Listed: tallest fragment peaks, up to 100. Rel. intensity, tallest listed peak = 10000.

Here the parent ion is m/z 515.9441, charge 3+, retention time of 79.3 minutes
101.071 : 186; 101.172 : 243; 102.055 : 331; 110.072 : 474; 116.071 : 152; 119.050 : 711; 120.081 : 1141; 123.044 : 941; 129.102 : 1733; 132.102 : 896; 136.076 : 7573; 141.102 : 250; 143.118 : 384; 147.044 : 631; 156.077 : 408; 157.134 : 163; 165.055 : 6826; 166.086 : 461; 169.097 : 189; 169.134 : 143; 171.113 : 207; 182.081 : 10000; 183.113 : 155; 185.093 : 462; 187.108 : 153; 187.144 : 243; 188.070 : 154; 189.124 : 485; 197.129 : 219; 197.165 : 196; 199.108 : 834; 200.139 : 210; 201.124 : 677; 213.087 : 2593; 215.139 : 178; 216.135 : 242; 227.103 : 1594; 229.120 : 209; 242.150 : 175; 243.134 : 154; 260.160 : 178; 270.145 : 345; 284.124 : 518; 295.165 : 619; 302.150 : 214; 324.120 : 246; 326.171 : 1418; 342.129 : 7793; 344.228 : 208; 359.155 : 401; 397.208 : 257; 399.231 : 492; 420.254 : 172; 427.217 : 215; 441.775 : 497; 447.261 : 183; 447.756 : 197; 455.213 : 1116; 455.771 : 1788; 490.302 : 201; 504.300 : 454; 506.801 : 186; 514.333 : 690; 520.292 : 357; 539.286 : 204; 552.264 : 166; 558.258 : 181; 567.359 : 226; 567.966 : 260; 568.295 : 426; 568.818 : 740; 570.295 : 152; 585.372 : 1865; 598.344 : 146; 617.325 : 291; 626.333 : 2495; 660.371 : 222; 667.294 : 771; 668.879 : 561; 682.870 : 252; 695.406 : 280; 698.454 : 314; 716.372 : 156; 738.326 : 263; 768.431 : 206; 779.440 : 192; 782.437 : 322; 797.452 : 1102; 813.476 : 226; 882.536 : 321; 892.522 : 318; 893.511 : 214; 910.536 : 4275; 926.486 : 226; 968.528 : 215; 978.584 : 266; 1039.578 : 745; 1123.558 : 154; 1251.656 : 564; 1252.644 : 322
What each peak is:
imm(E) 102.06
imm(Y) 136.08
internal AP-CO 141.10
internal GL-CO 143.12
internal AP 169.10
internal GL 171.11
y(1) 182.08
internal PD-CO 185.09
b(2)-NH3 199.11
internal DL-CO 201.12
internal PD 213.09
b(2) 216.14
internal PE 227.10
internal DL 229.12
internal GLA 242.15
internal APD 284.12
y(2) 295.17
internal PED-H2O 324.12
internal PDL 326.17
internal PED 342.13
b(3) 344.23
internal LAPD 397.21
b(8)++ 399.23
b(9)-NH3++ 447.26
internal DLPE 455.21
b(9)++ 455.77
b(10)++ 504.30
b(5) 514.33
internal PDLPE 552.26
b(6)-H2O 567.36
b(11)++ 568.82
b(6) 585.37
b(12)-H2O++ 617.33
b(12)++ 626.33
internal PDLPED 667.29
b(13)++ 682.87
b(8)-H2O 779.44
b(8) 797.45
a(9) 882.54
b(9)-H2O 892.52
b(9)-NH3 893.51
b(9) 910.54
b(12) 1251.66
Candidate peptides:
  KSKGLAPDLPEDLY 99%
Mods: none
Formula: C70H112N16O23
Monoisotopic mass: 1544.8086 Da
Explained intensity: 68%
Bonds covered: 10 of 13
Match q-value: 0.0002
Source protein: Small ribosomal subunit protein uS15 (RPS13, P62277)
Location: 76-89
Organism: Homo sapiens
Observed mass: 1544.810 Da
Residues whose order the peaks leave open: K1-S2, G4-L5, P7-D8

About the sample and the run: Sample origin: Homo sapiens. The sample: material: prefrontal cortex, sarkosyl-insoluble filament extract; clinical group: FTLD-TDP type C; extract: sarkosyl-insoluble, chymotrypsin digest; fraction: 3. enzyme=chymotrypsin. Fragmentation by HCD; spectra measured on Q Exactive Plus.